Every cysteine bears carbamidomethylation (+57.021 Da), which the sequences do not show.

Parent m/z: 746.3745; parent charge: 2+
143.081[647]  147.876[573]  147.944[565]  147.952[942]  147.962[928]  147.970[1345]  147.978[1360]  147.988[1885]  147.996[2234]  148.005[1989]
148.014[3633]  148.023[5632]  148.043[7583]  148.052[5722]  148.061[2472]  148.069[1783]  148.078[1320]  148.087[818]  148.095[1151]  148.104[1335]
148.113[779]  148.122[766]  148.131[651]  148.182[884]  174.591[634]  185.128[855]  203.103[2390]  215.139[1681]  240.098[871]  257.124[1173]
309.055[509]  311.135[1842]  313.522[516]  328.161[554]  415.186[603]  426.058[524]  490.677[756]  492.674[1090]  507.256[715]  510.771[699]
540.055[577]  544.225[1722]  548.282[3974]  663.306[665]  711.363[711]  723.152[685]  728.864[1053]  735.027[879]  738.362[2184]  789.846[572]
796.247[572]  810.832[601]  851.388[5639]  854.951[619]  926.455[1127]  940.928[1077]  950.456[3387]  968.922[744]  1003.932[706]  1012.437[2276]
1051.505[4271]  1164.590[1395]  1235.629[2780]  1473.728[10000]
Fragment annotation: 185.128 = y1 +R(+10); 548.282 = y4 +PEH; 663.306 = y5 +D; 851.388 = y7 +ST; 950.456 = y8 +V; 1051.505 = y9 +T; 1164.590 = y10 +L; 1235.629 = y11 +A; 257.124 = b2 +QQ; 328.161 = b3 +A; 240.098 = b2-NH3; 311.135 = b3-NH3; 711.363 = b7-NH3; 926.455 = b9-H2O
Match: QQALTVSTDPEHR(+10) [99%]
PTMs: a heavy SILAC label on R13; Molecular formula: C55[13C]6H100N16[15N]4O23; Calculated monoisotopic mass: 1490.7353 Da; Mass error: -0.6 ppm; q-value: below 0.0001; Organism: Homo sapiens

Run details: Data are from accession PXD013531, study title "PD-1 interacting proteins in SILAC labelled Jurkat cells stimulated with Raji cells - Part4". Species: Homo sapiens. Sample conditions: strain: Jurkat T cells with heavy-labelled Raji B cells; material: PD-1-OST affinity-purified complexes from cell lysate; extract: Strep-Tactin affinity purification. Protease used: trypsin. Run on Orbitrap Fusion Lumos. Note that fragments of known charge are reported as if singly charged.